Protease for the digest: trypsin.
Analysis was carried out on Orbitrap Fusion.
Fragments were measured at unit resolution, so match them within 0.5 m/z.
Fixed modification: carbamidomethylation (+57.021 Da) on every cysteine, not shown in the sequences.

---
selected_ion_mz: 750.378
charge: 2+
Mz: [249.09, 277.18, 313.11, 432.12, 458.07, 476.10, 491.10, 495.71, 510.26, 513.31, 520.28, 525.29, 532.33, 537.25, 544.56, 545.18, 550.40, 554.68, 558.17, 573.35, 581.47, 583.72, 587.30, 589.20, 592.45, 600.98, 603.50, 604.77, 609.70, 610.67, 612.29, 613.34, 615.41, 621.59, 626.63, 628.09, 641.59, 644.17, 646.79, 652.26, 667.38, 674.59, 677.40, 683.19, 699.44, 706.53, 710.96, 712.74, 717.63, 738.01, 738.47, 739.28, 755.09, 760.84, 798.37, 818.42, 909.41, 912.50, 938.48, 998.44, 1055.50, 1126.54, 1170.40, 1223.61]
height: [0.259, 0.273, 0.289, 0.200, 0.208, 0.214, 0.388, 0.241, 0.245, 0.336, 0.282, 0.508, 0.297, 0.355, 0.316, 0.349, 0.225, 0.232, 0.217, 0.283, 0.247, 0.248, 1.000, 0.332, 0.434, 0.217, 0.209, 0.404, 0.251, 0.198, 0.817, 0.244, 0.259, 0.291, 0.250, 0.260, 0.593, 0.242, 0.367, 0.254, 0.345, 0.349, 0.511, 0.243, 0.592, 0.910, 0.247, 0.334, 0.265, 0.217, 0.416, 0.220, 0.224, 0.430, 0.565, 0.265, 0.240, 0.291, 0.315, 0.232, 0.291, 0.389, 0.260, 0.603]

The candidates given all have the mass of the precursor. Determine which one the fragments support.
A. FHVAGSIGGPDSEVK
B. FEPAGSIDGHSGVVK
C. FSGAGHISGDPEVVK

Option: B; peptide: FEPAGSIDGHSGVVK.

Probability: 0.99
Fragment annotation: 249.09: a2; 277.18: b2; 589.20: b6; 612.29: y13 2+; 683.19: y7; 798.37: y8; 998.44: y10; 1055.50: y11; 1126.54: y12; 1223.61: y13